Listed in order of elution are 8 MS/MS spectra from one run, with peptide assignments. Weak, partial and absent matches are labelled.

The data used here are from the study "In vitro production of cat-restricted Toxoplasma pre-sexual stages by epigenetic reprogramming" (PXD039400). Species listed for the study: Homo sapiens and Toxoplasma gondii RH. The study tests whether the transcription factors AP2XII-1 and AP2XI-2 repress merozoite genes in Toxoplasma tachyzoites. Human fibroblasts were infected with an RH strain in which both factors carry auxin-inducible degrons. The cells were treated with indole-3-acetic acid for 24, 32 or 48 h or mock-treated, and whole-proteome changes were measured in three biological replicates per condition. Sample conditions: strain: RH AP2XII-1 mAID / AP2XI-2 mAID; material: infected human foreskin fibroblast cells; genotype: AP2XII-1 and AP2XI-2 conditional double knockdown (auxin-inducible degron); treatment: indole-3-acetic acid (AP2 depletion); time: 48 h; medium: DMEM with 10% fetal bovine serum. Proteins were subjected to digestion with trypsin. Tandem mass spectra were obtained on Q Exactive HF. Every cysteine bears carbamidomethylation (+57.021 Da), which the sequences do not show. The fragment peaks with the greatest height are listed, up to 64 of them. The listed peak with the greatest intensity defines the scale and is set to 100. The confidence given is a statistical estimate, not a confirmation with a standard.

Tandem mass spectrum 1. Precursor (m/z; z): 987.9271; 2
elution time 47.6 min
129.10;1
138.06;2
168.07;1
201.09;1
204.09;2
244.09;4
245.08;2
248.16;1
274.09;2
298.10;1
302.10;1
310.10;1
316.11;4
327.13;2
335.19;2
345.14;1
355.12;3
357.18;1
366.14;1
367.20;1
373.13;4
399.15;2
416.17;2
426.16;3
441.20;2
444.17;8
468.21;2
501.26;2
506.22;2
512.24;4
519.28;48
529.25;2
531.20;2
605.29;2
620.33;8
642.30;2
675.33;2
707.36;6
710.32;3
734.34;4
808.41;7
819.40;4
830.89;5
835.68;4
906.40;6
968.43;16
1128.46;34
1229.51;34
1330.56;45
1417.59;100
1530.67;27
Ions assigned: 248.16 (y2), 335.19 (y3), 519.28 (y5), 620.33 (y6), 707.36 (y7), 808.41 (y8), 968.43 (y9), 1128.46 (y10), 1229.51 (y11), 1330.56 (y12), 1417.59 (y13), 1530.67 (y14), 244.09 (b3), 373.13 (b4), 444.17 (b5), 129.10 (y1-H2O), 501.26 (y5-H2O), 355.12 (b4-H2O), 426.16 (b5-H2O), 345.14 (a4), 201.09 (internal EA), 245.08 (internal DE), 298.10 (internal DEA-H2O), 302.10 (internal GDE), 316.11 (internal DEA)
Rank 1: AGDEALSTTCCTSTPSSTK via the M+1 peak - secure, 99%
PTMs: only the fixed ones
Calculated mass: 1972.8354 Da
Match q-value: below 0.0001

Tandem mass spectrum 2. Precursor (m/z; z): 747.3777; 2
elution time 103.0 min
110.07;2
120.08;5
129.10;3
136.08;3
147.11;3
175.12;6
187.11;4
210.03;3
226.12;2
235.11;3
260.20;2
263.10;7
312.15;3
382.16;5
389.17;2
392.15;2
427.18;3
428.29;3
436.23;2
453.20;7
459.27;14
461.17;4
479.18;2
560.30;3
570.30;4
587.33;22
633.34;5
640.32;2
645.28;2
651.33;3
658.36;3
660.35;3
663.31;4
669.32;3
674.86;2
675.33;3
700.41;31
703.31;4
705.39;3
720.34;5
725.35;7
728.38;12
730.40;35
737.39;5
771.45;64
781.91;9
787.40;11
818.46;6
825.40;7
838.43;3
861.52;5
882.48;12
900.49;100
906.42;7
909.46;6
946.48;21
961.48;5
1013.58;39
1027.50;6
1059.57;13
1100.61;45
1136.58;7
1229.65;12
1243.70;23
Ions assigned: 175.12 (y1), 459.27 (y5), 587.33 (y6), 700.41 (y7), 771.45 (y8), 900.49 (y9), 1013.58 (y10), 1100.61 (y11), 1229.65 (y12), 263.10 (b2), 392.15 (b3), 479.18 (b4), 570.30 (y6-NH3), 882.48 (y9-H2O), 461.17 (b4-H2O), 235.11 (a2), 120.08 (Imm-F)
Rank 1: FDESLEALQGGVAR via the M+2 peak - secure, 99%
PTMs: none
Calculated mass: 1490.7365 Da
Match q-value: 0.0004

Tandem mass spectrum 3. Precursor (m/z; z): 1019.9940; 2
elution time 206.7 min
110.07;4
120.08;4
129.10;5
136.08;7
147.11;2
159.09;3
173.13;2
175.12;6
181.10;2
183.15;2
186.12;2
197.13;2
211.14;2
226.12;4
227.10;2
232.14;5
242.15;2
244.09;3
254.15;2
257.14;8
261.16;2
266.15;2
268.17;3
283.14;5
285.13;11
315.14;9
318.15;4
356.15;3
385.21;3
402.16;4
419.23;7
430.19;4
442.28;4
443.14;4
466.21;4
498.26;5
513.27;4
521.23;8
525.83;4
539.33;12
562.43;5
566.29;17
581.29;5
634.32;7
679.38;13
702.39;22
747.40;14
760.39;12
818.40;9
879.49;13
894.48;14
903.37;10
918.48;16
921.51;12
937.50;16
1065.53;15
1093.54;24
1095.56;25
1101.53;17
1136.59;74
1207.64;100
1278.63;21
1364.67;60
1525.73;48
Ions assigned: 175.12 (y1), 232.14 (y2), 521.23 (y5), 634.32 (y6), 747.40 (y7), 894.48 (y8), 1136.59 (y10), 1207.64 (y11), 1525.73 (y14), 385.21 (b4), 513.27 (b5), 818.40 (y15-H2O++), 120.08 (Imm-F)
Rank 1: VVDAQCSAAELFLLSSDGR via the M+1 peak - favoured, 75%; alternatively VVDAQ[Deamidated]CSAAELFLLSSDGR - outside chance, 15%
The extra dalton could be deamidation or an isotope peak.

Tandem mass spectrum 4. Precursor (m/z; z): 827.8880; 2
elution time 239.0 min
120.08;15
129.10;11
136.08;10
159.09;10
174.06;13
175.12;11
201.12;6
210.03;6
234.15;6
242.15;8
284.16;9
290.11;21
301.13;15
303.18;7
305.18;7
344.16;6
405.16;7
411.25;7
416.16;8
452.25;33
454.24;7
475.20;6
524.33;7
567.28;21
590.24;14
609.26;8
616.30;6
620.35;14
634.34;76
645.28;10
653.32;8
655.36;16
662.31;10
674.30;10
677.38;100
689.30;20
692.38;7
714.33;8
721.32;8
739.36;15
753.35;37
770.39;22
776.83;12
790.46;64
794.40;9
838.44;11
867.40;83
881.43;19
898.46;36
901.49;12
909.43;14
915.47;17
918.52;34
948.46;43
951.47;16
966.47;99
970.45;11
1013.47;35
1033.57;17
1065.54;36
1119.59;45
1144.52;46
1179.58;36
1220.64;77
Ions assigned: 234.15 (y2), 305.18 (y3), 452.25 (y4), 567.28 (y5), 753.35 (y6), 867.40 (y7), 966.47 (y8), 1065.54 (y9), 1179.58 (y10), 290.11 (b2), 590.24 (b4), 689.30 (b5), 129.10 (y1-H2O), 948.46 (y8-H2O), 416.16 (internal NWD), 120.08 (Imm-F), 159.09 (Imm-W)
Rank 1: AW[Dioxidation]WNVVNWDFASK - probable, 85%
PTMs: dioxidation on W2
Calculated mass: 1653.7576 Da
Error: +2.3 ppm
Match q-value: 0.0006

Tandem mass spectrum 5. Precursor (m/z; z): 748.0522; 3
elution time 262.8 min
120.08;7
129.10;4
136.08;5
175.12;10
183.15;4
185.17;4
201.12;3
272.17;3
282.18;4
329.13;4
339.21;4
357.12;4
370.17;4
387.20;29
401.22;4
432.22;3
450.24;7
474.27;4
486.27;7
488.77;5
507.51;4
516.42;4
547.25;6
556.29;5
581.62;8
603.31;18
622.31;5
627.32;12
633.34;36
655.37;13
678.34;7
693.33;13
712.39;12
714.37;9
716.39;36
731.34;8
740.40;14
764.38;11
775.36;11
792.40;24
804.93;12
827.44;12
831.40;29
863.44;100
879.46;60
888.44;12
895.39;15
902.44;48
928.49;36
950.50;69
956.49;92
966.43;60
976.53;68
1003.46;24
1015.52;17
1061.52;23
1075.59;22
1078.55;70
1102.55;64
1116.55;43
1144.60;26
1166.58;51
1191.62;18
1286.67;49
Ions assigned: 175.12 (y1), 387.20 (y3), 486.27 (y4), 633.34 (y5), 895.39 (y7), 966.43 (y8), 450.24 (b4), 693.33 (b7), 792.40 (b8), 863.44 (b9), 432.22 (b9++), 976.53 (b10), 488.77 (b10++), 1075.59 (b11), 370.17 (y3-NH3), 731.34 (y6-NH3), 831.40 (y7-CH4SO), 902.44 (y8-CH4SO), 1015.52 (y9-CH4SO), 1061.52 (y9-H2O), 775.36 (b8-NH3), 1144.60 (b12-H2O), 120.08 (Imm-F)
Rank 1: VNVHGEGVALVSIAM[Oxidation]DFVPDR via the M+1 peak - secure, 99%
PTMs: oxidation on M15
Calculated mass: 2240.1260 Da
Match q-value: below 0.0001

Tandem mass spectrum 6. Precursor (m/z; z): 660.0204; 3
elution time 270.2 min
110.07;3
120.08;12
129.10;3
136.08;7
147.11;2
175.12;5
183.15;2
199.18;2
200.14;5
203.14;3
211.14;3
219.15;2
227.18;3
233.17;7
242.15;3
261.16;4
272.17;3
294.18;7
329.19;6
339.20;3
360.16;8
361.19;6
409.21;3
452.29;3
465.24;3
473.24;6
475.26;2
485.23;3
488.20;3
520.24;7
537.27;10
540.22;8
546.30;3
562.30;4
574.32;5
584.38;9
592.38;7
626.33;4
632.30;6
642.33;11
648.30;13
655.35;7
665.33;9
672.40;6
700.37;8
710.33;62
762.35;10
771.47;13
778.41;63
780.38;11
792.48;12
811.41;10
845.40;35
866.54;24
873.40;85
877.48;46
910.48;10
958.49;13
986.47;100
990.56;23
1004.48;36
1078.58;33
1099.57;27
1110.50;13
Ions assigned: 147.11 (y1), 294.18 (y2), 409.21 (y3), 537.27 (y4), 665.33 (y5), 778.41 (y6), 877.48 (y7), 990.56 (y8), 540.22 (b4), 710.33 (b6), 873.40 (b7), 986.47 (b8), 1099.57 (b9), 129.10 (y1-H2O), 520.24 (y4-NH3), 648.30 (y5-NH3), 845.40 (a7), 958.49 (a8), 199.18 (internal LL-CO), 227.18 (internal LL), 242.15 (internal LQ), 110.07 (Imm-H), 120.08 (Imm-F), 136.08 (Imm-Y)
Rank 1: HLECIGYLLVLQQDFK via the M+2 peak - secure, 99%
PTMs: only the fixed ones
Calculated mass: 1975.0237 Da
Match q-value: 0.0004

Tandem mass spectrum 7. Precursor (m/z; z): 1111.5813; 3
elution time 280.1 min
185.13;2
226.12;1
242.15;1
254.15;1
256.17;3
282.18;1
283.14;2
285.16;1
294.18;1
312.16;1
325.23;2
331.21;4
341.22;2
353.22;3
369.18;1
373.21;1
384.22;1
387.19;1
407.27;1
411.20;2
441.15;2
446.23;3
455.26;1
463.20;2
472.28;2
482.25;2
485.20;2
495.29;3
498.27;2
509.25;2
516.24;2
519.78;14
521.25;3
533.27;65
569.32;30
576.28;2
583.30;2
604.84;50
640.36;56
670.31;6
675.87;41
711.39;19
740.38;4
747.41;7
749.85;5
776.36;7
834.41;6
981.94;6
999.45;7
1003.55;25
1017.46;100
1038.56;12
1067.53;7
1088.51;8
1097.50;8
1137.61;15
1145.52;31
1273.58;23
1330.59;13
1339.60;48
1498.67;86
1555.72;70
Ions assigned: 533.27 (y5), 776.36 (y8), 1017.46 (y11), 1088.51 (y12), 1145.52 (y13), 1273.58 (y15), 1330.59 (y16), 1498.67 (y18), 749.85 (y18++), 1555.72 (y19), 740.38 (b9), 1038.56 (b12), 1137.61 (b13), 516.24 (y5-NH3), 999.45 (y11-H2O), 185.13 (internal AL), 226.12 (internal GPA), 242.15 (internal AVA), 256.17 (internal AAL), 283.14 (internal PGGA), 285.16 (internal NAV), 341.22 (internal LGLG), 411.20 (internal PAGGAG), 485.20 (internal PGSGAD)
Rank 1: LPGGASGLSLNAVAAAAALGLGPAGGAGAPGSGADPSSSR via the M+2 peak - probable, 90%
PTMs: none
Calculated mass: 3329.6964 Da
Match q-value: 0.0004

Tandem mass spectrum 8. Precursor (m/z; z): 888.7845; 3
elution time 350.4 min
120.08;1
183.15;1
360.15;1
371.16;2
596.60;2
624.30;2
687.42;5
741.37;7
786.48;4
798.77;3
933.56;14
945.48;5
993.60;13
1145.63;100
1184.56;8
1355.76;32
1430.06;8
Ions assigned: 687.42 (y6), 786.48 (y7), 933.56 (y8), 1145.63 (y10), 1355.76 (y12), 360.15 (internal PDF), 371.16 (internal PGTD), 120.08 (Imm-F)
Rank 1: VPGTDSLSFVSCGPLPDFVQTLIGR via the M+2 peak - uncertain, 60%